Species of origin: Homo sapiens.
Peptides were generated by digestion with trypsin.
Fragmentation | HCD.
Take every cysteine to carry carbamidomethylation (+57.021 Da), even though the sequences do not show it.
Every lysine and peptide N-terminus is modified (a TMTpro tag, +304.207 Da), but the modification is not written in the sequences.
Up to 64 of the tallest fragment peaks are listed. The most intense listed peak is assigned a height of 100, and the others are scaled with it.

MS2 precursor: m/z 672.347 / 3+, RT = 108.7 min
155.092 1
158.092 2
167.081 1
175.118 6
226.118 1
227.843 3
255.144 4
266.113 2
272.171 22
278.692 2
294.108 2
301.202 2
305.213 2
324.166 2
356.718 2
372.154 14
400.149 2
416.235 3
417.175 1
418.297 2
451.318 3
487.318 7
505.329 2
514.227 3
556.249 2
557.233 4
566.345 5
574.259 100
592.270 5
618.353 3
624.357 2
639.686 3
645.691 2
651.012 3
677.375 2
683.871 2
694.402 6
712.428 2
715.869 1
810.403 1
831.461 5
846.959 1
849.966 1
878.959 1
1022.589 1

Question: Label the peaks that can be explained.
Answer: 451.32 is y1 +K; 566.35 is y2 +D; 694.40 is y3 +Q; 831.46 is y4 +H; 416.24 is y4^2; 715.87 is y9^2; 418.30 is b1 +L; 810.40 is b4 +S[+79.9663]PQ; 677.38 is y3-NH3; 683.87 is y9-CH4SO^2; 487.32 is b2-H3PO4; 712.43 is b4-H3PO4; 639.69 is p-H3PO4^3; 651.01 is p-CH4SO^3; 305.21 is tag ion

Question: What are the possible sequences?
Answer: LS[+79.9663]PQM[+15.9949]QVHQDK
Confidence in the match: very high

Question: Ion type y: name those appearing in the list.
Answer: y1, y2, y3, y4 and y9.